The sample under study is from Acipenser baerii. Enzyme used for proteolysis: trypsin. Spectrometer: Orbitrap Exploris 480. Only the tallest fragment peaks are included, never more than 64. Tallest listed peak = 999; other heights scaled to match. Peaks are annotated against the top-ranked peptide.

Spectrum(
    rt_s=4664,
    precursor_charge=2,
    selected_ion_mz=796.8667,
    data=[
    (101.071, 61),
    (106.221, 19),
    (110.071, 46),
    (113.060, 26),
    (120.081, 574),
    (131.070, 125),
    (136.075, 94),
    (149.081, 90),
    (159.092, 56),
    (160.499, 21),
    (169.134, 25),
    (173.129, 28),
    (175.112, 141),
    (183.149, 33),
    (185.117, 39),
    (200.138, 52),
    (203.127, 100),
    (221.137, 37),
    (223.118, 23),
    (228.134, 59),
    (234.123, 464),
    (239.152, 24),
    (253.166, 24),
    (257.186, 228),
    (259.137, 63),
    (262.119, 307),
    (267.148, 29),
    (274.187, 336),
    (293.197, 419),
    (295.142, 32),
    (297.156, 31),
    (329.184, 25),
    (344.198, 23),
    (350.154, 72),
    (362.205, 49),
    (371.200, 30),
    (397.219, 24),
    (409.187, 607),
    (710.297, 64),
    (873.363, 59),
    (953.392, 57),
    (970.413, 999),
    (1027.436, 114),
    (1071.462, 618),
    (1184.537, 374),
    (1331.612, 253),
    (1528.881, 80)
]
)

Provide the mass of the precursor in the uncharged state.
1591.719 Da = 2 × (m/z − 1.00728).

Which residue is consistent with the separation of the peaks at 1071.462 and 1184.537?
The gap equals 113.075 and corresponds to leucine or isoleucine (L/I), which has a residue mass of 113.084.

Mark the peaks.
y2 +VR 274.187
y6 710.297
y7 +Y 873.363
y8 +P 970.413
y9 +T 1071.462
y10 +I 1184.537
y11 +F 1331.612
b2 +NF 262.119
b3 +F 409.187
y8-NH3 953.392
a2 234.123
int FF-CO 267.148
int FF 295.142
int FIT-H2O 344.198
int FIT 362.205
immonium F 120.081
immonium Y 136.075

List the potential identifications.
NFFITPYTAC(mmts)DVR, 99%

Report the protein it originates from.
ZP domain-containing protein (AOXY_G38735, A0AAD8CCW3, Acipenser oxyrinchus), residues 597 to 609; it is shared, with other genes numbering 8.

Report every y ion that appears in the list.
y2, y6, y7, y8, y9, y10 and y11.

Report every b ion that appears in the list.
b2 and b3.